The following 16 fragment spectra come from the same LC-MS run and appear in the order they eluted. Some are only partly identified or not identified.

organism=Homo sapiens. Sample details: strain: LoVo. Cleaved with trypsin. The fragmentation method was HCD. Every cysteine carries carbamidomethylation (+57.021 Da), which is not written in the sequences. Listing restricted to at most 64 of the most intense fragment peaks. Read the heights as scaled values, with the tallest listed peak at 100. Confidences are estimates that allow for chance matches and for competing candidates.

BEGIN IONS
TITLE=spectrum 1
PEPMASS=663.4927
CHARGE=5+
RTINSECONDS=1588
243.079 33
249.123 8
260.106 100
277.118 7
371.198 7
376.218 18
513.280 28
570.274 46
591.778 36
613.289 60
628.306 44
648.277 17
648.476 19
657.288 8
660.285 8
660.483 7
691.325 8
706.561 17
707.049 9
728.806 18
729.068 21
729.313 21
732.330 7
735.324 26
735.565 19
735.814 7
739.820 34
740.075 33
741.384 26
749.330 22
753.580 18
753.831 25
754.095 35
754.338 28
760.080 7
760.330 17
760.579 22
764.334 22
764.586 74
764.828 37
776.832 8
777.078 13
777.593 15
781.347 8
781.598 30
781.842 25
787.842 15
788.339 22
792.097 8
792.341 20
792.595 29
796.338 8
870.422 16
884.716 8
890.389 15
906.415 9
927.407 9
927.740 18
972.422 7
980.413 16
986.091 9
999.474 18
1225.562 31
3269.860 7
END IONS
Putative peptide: (carb)-MQVDQEEGHQKCHAEHTPEEEIDHTGAK [50%]; else MQVDQEEGHQK(carb)CHAEHTPEEEIDHTGAK [40%]
The doubt is over which residue is modified.
Protein's organism: Homo sapiens
Peak assignments, assuming the first: y11^2+ = 613.289; y6 = 628.306; y11 = 1225.562; y5 = 513.280; y7 = 741.384; y14-NH3^2+ = 788.339; b18^3+ = 729.313; y4 = 376.218; y9 = 999.474; y8 = 870.422; y23^3+ = 890.389; y17-NH3^2+ = 972.422; y13^2+ = 732.330; y7^2+ = 371.198

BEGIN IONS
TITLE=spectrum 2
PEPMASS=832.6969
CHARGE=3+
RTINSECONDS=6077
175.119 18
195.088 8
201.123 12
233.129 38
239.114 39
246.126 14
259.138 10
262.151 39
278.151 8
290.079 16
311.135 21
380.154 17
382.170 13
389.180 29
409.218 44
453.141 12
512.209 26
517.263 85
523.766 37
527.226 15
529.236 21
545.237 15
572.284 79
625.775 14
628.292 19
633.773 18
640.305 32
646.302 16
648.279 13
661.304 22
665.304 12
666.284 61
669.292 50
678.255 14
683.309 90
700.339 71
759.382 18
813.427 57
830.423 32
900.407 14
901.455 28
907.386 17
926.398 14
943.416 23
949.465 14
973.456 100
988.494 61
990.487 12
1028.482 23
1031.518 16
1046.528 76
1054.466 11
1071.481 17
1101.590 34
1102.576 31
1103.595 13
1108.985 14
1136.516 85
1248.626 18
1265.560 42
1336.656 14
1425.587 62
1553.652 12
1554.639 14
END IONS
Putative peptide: THSGEK(carb)PYQCEYCLQYFSR [90%]; else (carb)-THSGEKPYQCEYCLQYFSR [10%]
The doubt is over which residue is modified.
Formula: C108H154N30O35S2
Error: +2.2 ppm
Cleavages seen: 14 of 18
Protein's organism: Homo sapiens
Residues whose order the peaks leave open: T1-H2, S3-E5, P7-Y8
Peak assignments, assuming the first: y7 = 973.456; b6 = 683.309; y8 = 1136.516; y4 = 572.284; y5 = 700.339; y10 = 1425.587; b6-NH3 = 666.284; y6 = 813.427; y3 = 409.218; y9 = 1265.560; y2 = 262.151; b2 = 239.114; PYQ internal = 389.180; b5 = 512.209; b8 = 943.416; y1 = 175.119; b9 = 1071.481; y13^2+ = 907.386; CE internal = 290.079; b8-NH3 = 926.398; PYQCE internal = 678.255; b7-NH3^2+ = 382.170; b6-H2O = 665.304; CEY internal = 453.141; y11 = 1553.652; b9-NH3 = 1054.466
Likely co-fragmented peptide: EAQSFISAAIEPESGK [z=2] - y5 = 517.263; y6 = 646.302; y7 = 759.382; y8 = 830.423; y9 = 901.455; y10 = 988.494

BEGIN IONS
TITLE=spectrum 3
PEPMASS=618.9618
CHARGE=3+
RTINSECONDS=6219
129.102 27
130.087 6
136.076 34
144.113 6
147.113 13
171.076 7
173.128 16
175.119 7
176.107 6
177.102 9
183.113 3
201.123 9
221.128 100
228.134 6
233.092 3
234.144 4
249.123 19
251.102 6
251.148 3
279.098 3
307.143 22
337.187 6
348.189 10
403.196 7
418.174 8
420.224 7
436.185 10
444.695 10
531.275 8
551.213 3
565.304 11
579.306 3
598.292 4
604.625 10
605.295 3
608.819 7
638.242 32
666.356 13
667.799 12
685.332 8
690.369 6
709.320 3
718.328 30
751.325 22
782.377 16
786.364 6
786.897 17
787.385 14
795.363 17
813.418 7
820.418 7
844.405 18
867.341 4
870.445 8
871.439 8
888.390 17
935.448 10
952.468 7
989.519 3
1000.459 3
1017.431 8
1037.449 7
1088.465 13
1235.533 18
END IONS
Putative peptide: (carb)-TFKTVFAEHISDECK [99%]
Formula: C81H123N21O27S
Error: +1.0 ppm
Cleavages seen: 13 of 14
Protein's organism: Homo sapiens
Residues whose order the peaks leave open: T1-F2
Peak assignments: y5 = 638.242; y12^2+ = 718.328; y1-H2O = 129.102; y6 = 751.325; y2 = 307.143; y10 = 1235.533; y7 = 888.390; y13^2+ = 782.377; y1 = 147.113; y9 = 1088.465; y11^2+ = 667.799; TVF internal = 348.189; y7^2+ = 444.695; y3 = 436.185; y8 = 1017.431; y3-H2O = 418.174; b3-NH3 = 403.196; b3 = 420.224; y1-NH3 = 130.087; y12-H2O^2+ = 709.320; y4 = 551.213

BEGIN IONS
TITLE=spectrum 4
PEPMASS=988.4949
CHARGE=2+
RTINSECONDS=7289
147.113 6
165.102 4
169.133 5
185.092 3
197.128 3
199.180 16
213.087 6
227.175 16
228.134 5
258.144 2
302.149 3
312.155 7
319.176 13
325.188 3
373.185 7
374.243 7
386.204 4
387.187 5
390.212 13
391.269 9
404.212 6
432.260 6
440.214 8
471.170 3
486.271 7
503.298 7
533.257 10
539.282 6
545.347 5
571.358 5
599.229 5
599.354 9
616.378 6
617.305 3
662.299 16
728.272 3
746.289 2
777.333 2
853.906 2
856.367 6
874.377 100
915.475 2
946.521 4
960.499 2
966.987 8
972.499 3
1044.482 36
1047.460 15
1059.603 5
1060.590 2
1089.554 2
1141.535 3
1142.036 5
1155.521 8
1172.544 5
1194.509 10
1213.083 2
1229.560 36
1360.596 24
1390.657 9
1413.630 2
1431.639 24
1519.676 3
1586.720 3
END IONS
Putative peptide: IIFK(carb)AMGQGLPDEEQEK [70%]; else (carb)-IIFKAMGQGLPDEEQEK [30%]
The doubt is over which residue is modified.
Protein's organism: Homo sapiens
Peak assignments, assuming the first: y7 = 874.377; y11 = 1229.560; y9 = 1044.482; y12 = 1360.596; y13 = 1431.639; y5 = 662.299; b2 = 227.175; a2 = 199.180; FK(carb) internal = 319.176; FK(carb)A internal = 390.212; y4 = 533.257; b5-NH3 = 599.354; y10-NH3 = 1155.521; IFK(carb)A internal = 503.298; b3 = 374.243; y3 = 404.212; y1 = 147.113; b5 = 616.378; IFK(carb) internal = 432.260; y7-H2O = 856.367; PD internal = 213.087; y10 = 1172.544; b4 = 545.347; PDEEQ internal = 599.229; y3-NH3 = 387.187; y3-H2O = 386.204; PDEEQE internal = 728.272; b9-NH3 = 972.499; PD-CO internal = 185.092; PDEE internal = 471.170; b8-NH3 = 915.475; y6 = 777.333; y2-H2O = 258.144; y13-H2O = 1413.630

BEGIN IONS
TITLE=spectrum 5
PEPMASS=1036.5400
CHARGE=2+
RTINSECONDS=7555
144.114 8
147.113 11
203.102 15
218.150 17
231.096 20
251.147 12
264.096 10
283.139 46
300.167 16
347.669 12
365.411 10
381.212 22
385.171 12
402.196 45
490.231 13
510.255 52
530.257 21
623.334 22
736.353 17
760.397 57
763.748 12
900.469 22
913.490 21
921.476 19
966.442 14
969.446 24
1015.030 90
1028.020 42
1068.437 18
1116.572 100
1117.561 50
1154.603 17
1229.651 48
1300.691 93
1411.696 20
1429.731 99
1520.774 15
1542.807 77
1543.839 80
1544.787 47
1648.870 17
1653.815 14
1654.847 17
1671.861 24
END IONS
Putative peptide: (carb)-TEKQLEAIDQLHLEYAK [75%]; else TEK(carb)QLEAIDQLHLEYAK [25%]
The doubt is over which residue is modified.
Protein's organism: Homo sapiens
Peak assignments, assuming the first: y9 = 1116.572; y12 = 1429.731; y11 = 1300.691; y13 = 1542.807; y6 = 760.397; y4 = 510.255; y10 = 1229.651; b13-H2O = 1544.787; b3 = 402.196; parent-NH3^2+ = 1028.020; y3 = 381.212; y5 = 623.334; b4 = 530.257; y2 = 218.150; b3-NH3 = 385.171; y1 = 147.113

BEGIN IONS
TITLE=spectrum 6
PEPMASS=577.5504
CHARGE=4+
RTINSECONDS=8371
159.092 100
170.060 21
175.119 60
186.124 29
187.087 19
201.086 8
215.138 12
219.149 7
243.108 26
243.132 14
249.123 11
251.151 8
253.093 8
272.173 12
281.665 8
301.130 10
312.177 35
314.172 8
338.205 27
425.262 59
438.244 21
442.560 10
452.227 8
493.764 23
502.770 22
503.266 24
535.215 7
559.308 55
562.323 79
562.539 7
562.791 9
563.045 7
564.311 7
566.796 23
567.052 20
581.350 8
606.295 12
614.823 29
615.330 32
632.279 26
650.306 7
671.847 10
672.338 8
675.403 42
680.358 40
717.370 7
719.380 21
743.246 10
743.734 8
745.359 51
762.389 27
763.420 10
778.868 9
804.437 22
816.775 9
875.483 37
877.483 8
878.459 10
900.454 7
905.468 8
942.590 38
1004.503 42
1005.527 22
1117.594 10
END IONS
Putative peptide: (carb)-GPAHDKLWNQLEAEIHLHR [99%]
Formula: C102H155N33O29
Error: +2.4 ppm
Cleavages seen: 10 of 18
Protein's organism: Homo sapiens
Residues whose order the peaks leave open: G1-L7, N9-Q10, A13-E14
Peak assignments: immonium W = 159.092; y4 = 562.323; y1 = 175.119; y3 = 425.262; y9^2+ = 559.308; b7-NH3 = 745.359; y5 = 675.403; y11^2+ = 680.358; y7 = 875.483; y2 = 312.177; y10-NH3^2+ iso1 = 615.330; y10-NH3^2+ = 614.823; y5^2+ = 338.205; b7 = 762.389; NQ internal = 243.108; b6-NH3 = 632.279; y8-H2O^2+ = 493.764; y8^2+ = 502.770; y7^2+ = 438.244; LE internal = 243.132; LE-CO internal = 215.138; y11-NH3^2+ = 671.847; WN internal = 301.130; HD internal = 253.093; EA internal = 201.086; AHDK internal = 452.227; LEA internal = 314.172; IH internal = 251.151; y4^2+ = 281.665

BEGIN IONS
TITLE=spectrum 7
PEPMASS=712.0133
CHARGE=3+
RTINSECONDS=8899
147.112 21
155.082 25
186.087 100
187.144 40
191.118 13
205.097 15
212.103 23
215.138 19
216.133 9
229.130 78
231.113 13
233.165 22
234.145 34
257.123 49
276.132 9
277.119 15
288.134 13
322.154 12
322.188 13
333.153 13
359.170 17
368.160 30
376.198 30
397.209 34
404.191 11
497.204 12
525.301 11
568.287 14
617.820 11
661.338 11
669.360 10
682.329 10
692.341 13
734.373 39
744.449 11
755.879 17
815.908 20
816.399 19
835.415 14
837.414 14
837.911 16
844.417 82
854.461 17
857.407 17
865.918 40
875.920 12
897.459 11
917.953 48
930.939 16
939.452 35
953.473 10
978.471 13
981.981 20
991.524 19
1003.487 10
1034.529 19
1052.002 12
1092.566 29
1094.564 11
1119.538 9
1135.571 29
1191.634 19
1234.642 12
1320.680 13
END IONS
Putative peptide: (carb)-GAGAFGYFEVTHDITKYSK [85%]; else GAGAFGYFEVTHDITK(carb)YSK [15%]
The doubt is over which residue is modified.
Formula: C98H140N24O30
Error: +0.6 ppm
Cleavages seen: 15 of 18
Protein's organism: Homo sapiens
Residues whose order the peaks leave open: G1-A2, D13-T15
Peak assignments, assuming the first: y14^2+ = 844.417; y15^2+ = 917.953; y12^2+ = 734.373; y3 = 397.209; y2 = 234.145; FGY internal = 368.160; y9 = 1092.566; y1 = 147.112; y17^2+ = 981.981; y13^2+ = 815.908; y10 = 1191.634; y8 = 991.524; y7 = 854.461; y14-H2O^2+ = 835.415; GAFG internal = 333.153; y11 = 1320.680; GYFE internal = 497.204; y4 = 525.301; y16^2+ = 953.473; y2-H2O = 216.133; GAF internal = 276.132

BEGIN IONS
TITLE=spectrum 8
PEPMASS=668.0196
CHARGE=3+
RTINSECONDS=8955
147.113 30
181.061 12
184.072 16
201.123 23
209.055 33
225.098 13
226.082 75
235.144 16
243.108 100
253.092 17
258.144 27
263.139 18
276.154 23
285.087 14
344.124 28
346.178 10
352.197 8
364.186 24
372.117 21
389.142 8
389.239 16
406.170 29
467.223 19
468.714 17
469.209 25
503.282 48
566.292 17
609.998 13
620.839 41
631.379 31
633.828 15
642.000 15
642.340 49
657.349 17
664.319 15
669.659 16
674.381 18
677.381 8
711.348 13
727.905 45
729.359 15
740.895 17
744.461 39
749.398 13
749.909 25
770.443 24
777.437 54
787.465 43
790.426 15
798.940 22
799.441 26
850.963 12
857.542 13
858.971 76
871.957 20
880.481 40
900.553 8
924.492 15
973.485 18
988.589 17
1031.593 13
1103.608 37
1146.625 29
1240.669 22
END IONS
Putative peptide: (carb)-NQYVTLHDMILKNIEK [80%]; else NQYVTLHDMILK(carb)NIEK [15%]
The doubt is over which residue is modified.
Protein's organism: Homo sapiens
Peak assignments, assuming the first: y14^2+ = 858.971; y13^2+ = 777.437; y4 = 503.282; y12^2+ = 727.905; y10^2+ = 620.839; y6 = 744.461; y9 = 1103.608; y5 = 631.379; y1 = 147.113; y2-H2O = 258.144; YVT internal = 364.186; y2 = 276.154; y10 = 1240.669; TLHD internal = 467.223; y8 = 988.589; y3 = 389.239; y7 = 857.542; YVT-H2O internal = 346.178; TLH internal = 352.197; y11^2+ = 677.381

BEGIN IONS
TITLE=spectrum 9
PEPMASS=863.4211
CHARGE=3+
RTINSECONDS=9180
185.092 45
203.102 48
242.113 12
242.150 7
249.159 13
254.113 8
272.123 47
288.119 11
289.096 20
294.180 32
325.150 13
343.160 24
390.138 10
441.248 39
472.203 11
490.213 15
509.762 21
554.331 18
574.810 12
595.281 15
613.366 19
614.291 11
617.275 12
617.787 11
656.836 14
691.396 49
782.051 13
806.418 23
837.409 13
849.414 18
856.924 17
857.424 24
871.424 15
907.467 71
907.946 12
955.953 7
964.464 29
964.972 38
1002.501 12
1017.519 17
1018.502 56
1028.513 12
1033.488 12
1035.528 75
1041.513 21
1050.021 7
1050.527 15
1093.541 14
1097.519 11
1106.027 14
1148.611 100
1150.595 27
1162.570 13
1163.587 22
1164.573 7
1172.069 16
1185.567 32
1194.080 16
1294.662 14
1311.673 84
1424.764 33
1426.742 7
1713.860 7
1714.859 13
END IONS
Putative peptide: TTSAEK(carb)NTCQLYIQTDHLFFK [99%]
Formula: C114H174N30O37S
Error: +1.5 ppm
Cleavages seen: 14 of 20
Protein's organism: Homo sapiens
Residues whose order the peaks leave open: S3-E5, N7-T8, C9-Q10, F20-K21
Peak assignments: y9 = 1148.611; y10 = 1311.673; y8 = 1035.528; y7 = 907.467; y8-NH3 = 1018.502; y5 = 691.396; b2 = 203.102; b3-H2O = 272.123; b2-H2O = 185.092; y3 = 441.248; y15^2+ iso1 = 964.972; y11 = 1424.764; y2 = 294.180; y15^2+ = 964.464; b4-H2O = 343.160; parent-H2O^3+ = 857.424; y6 = 806.418; y16-NH3^2+ = 1041.513; CQ internal = 289.096; y4 = 554.331; y13^2+ = 856.924; y8-H2O = 1017.519; b5 = 490.213; y16^2+ iso1 = 1050.527; y17-NH3^2+ = 1106.027; y9^2+ = 574.810; SAE internal = 288.119; b5-H2O = 472.203; QL internal = 242.150; y16^2+ = 1050.021; y15-NH3^2+ = 955.953

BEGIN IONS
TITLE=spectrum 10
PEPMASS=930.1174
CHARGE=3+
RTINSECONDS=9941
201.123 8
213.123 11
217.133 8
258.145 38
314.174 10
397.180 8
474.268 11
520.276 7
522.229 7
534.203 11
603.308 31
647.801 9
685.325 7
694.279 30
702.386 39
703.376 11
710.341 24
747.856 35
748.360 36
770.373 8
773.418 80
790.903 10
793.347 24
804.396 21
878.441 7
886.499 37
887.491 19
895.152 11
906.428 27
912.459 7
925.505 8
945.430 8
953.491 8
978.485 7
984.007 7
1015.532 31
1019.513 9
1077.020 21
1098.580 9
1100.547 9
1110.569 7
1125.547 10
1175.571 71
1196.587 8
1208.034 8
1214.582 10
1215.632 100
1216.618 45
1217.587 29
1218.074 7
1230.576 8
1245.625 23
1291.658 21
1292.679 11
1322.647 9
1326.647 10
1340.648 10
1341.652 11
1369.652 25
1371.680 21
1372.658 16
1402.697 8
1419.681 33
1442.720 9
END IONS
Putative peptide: (carb)-TGVVTDGVKHSMNPFCEIAVEEAVR [60%]; else TGVVTDGVK(carb)HSMNPFCEIAVEEAVR [30%]
The doubt is over which residue is modified.
Protein's organism: Homo sapiens
Peak assignments, assuming the first: y7 = 773.418; y10 = 1175.571; y6 = 702.386; y8 = 886.499; y12 = 1419.681; y5 = 603.308; y9 = 1015.532; b13 = 1369.652; y12^2+ = 710.341; y4 = 474.268; PFCE internal = 534.203; a13 = 1341.652; b10-H2O = 1019.513; y11 = 1322.647; b13^2+ = 685.325

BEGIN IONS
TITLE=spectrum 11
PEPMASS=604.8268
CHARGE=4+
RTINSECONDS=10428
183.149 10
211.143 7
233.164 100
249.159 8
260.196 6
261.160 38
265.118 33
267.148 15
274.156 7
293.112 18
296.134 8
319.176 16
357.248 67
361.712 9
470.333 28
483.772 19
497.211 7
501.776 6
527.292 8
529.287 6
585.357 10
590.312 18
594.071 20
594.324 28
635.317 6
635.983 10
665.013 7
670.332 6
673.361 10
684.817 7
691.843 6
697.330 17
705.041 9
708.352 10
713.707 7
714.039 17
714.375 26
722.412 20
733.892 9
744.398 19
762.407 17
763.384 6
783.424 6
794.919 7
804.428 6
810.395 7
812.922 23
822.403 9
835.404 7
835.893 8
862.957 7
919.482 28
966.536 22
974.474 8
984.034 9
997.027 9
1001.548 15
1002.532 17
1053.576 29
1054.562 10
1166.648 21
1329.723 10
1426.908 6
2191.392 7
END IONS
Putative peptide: (carb)-LFFKNVTGHYISPFHDIPLK [98%]
Formula: C117H170N28O28
Error: +1.7 ppm
Cleavages seen: 14 of 19
Protein's organism: Homo sapiens
Residues whose order the peaks leave open: L1-F2, F3-K4, N5-V6, P13-F14, L19-K20
Peak assignments: y3 = 357.248; y9 = 1053.576; y4 = 470.333; y16^2+ = 919.482; y14^2+ = 812.922; y8 = 966.536; y10 = 1166.648; y6 = 722.412; y8^2+ = 483.772; y13^2+ = 762.407; y5 = 585.357; y11 = 1329.723; b11-H2O^2+ = 673.361; y18^3+ = 705.041; y12^2+ = 733.892; y6^2+ = 361.712; TGH internal = 296.134; y9^2+ = 527.292; PFHD internal = 497.211; y2 = 260.196

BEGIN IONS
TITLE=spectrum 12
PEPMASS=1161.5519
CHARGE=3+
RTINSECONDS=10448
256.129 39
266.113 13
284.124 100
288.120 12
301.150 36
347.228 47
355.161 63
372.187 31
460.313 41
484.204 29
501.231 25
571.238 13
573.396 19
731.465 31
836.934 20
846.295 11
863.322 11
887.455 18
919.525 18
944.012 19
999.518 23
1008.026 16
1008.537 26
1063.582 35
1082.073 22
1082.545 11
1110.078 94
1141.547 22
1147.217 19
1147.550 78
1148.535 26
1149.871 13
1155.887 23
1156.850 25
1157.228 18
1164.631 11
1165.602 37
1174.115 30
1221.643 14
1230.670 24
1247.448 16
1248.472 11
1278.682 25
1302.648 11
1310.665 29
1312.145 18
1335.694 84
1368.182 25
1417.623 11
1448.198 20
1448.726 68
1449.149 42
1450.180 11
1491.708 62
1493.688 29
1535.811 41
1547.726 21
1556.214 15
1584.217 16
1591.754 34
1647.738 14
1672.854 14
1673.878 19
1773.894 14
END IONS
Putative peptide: (carb)-KEAESCDCLQGFQLTHSLGGGTGSGMGTLLLSK [50%]; else (carb)-KEAESCDCLQGFQLTHSLGGGTGSGMGTLLISK [50%]
I/L variants: identical fragment masses.
Peak assignments, assuming the first: b2-NH3 = 284.124; y23^2+ = 1110.078; y15 = 1335.694; b3-NH3 = 355.161; y29^2+ = 1491.708; y3 = 347.228; y17 = 1535.811; y4 = 460.313; y24-NH3^2+ = 1165.602; b2 = 301.150; y11 = 1063.582; y31^2+ = 1591.754; y7 = 731.465; b3 = 372.187; y24^2+ = 1174.115; y26^2+ = 1310.665; b4-NH3 = 484.204; y14 = 1278.682; y27^2+ = 1368.182; b4 = 501.231; y25^2+ = 1230.670; parent-NH3^3+ = 1155.887; y21-NH3^2+ = 999.518; y30-NH3^2+ = 1547.726; y28^2+ = 1448.198; y18^2+ = 836.934; y5 = 573.396; y20^2+ = 944.012; y9 = 919.525; y19^2+ = 887.455; b10-NH3 = 1247.448; y21^2+ = 1008.026; y30^2+ = 1556.214; y19 = 1773.894; y13 = 1221.643; y18 = 1672.854; y32-NH3^2+ = 1647.738; b5-NH3 = 571.238; AES internal = 288.120; y12 = 1164.631; b7-NH3 = 846.295; b7 = 863.322

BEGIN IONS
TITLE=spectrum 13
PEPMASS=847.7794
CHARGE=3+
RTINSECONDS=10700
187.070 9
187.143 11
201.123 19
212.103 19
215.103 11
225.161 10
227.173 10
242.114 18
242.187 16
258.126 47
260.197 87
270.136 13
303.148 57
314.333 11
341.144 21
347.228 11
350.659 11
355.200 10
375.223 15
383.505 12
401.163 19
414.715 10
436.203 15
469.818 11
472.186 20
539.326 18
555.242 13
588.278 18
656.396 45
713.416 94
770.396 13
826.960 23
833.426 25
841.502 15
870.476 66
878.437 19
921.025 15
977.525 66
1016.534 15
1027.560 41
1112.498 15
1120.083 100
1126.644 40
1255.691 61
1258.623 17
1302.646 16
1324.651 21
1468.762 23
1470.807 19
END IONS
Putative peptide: (carb)-MKGEVDVSLANVEGDLKGPALDIK [90%]
Formula: C109H185N29O38S
Error: +0.3 ppm
Cleavages seen: 11 of 23
Protein's organism: Homo sapiens
Residues whose order the peaks leave open: M1-K2, G3-V5, D6-V7, L9-V12, G14-L16, P19-L21, I23-K24
Peak assignments: y22^2+ = 1120.083; y7 = 713.416; y2 = 260.197; y19^2+ = 977.525; y17^2+ = 870.476; y12 = 1255.691; b2 = 303.148; y6 = 656.396; y11 = 1126.644; y16^2+ = 826.960; b4-NH3 = 472.186; GEVD internal = 401.163; SL internal = 201.123; b5 = 588.278; y2-H2O = 242.187; y8 = 841.502; b8-H2O^2+ = 436.203; y3 = 375.223; VD internal = 215.103; GE internal = 187.070

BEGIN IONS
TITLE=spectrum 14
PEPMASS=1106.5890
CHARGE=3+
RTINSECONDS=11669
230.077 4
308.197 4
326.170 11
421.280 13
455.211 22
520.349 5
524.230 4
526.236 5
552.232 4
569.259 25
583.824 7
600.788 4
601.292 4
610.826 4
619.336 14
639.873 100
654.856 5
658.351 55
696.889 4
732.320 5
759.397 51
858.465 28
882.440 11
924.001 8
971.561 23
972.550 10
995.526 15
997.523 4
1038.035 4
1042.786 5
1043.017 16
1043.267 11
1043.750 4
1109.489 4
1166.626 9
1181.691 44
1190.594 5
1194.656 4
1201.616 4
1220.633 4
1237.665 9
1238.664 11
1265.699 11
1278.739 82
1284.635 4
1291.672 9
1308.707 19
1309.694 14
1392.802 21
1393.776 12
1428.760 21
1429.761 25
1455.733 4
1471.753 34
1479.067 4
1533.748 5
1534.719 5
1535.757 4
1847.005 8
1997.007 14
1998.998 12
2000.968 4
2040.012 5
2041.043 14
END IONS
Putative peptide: LQEVFGHAIK(carb)AAYPDLENPPLLVTPSQQAK [85%]; else (carb)-LQEVFGHAIKAAYPDLENPPLLVTPSQQAK [5%]
The doubt is over which residue is modified.
Formula: C151H237N39O45
Error: -0.1 ppm
Cleavages seen: 13 of 29
Protein's organism: Homo sapiens
Residues whose order the peaks leave open: L1-A8, P14-E17, P20-L21, P25-K30
Peak assignments, assuming the first: y12^2+ = 639.873; y12 = 1278.739; y6 = 658.351; y7 = 759.397; y11 = 1181.691; b13 = 1471.753; y8 = 858.465; PDLEN internal = 569.259; y9 = 971.561; PDLE internal = 455.211; y13 = 1392.802; b12 = 1308.707; b9 = 995.526; b11^2+ = 619.336; PPLL internal = 421.280; b8 = 882.440; PDL internal = 326.170; b11 iso1 = 1238.664; b10 = 1166.626; b12-NH3 = 1291.672; b11 = 1237.665; y17 = 1847.005; y17^2+ = 924.001; b10^2+ = 583.824; b18 = 2040.012; b12^2+ = 654.856; PPLLV internal = 520.349; PPL internal = 308.197; y13^2+ = 696.889; b11-NH3 = 1220.633; b11-NH3^2+ = 610.826

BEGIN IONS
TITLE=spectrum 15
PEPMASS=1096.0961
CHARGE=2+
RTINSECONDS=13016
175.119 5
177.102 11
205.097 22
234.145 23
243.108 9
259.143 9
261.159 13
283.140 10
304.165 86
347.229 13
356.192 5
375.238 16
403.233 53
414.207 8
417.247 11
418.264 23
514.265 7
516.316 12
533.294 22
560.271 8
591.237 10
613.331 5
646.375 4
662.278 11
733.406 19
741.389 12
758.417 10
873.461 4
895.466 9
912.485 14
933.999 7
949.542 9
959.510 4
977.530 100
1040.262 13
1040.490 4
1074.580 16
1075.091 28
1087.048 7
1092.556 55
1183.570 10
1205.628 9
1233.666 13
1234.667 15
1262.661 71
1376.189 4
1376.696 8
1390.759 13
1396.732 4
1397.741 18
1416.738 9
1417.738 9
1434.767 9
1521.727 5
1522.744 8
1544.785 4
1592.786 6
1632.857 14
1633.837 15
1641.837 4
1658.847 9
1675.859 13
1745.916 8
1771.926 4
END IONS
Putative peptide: GFVVINQK(carb)GIDPFSLDALSK [99%]
Formula: C100H159N25O30
Error: +4.2 ppm
Cleavages seen: 15 of 19
Protein's organism: Homo sapiens
Residues whose order the peaks leave open: G1-F2, N6-Q7, P12-F13, S19-K20
Peak assignments: y9 = 977.530; b3 = 304.165; y12 = 1262.661; y10 = 1092.556; b4 = 403.233; y4 = 418.264; y2 = 234.145; y5 = 533.294; b2 = 205.097; y7 = 733.406; a4 = 375.238; b8-NH3 = 912.485; y3 = 347.229; y15 = 1675.859; b5 = 516.316; b7-NH3 = 741.389; a2 = 177.102; b7 = 758.417; y13-NH3 iso1 = 1417.738; y15-NH3 = 1658.847; y11 = 1205.628; y13-NH3 = 1416.738; NQ internal = 243.108; PFSLD internal = 560.271; NQK(carb) internal = 414.207; b6-NH3 = 613.331; INQ internal = 356.192; y16-NH3 = 1771.926; y9-H2O = 959.510; y14-NH3 = 1544.785; y6 = 646.375

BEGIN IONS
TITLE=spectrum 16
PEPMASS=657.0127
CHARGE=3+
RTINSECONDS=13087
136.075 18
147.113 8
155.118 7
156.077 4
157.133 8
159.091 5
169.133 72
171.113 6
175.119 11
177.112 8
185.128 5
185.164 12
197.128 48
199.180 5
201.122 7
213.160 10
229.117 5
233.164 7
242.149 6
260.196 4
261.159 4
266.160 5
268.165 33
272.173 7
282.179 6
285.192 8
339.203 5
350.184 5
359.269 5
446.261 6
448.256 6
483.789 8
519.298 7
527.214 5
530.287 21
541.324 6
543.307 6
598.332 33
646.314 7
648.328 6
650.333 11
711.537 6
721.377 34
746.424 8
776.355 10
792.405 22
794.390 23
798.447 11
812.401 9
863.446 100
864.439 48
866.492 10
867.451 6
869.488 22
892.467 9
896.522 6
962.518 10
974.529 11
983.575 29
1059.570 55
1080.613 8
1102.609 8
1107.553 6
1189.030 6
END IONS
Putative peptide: (carb)-LKYFDTVPVAAAMCVLK [99%]
Formula: C90H145N21O24S2
Error: -2.5 ppm
Cleavages seen: 12 of 16
Protein's organism: Homo sapiens
Residues whose order the peaks leave open: L1-K2, F4-V7
Peak assignments: y8 = 863.446; y10 = 1059.570; y6 = 721.377; b2-NH3 = 268.165; y7 = 792.405; y10^2+ = 530.287; immonium Y = 136.075; y5 = 650.333; y9 = 962.518; b7-H2O = 892.467; b2 = 285.192; y1 = 147.113; y4 = 519.298; VAA internal = 242.149; b3 = 448.256; YFDT internal = 527.214; PVAA internal = 339.203; y3 = 359.269; y2 = 260.196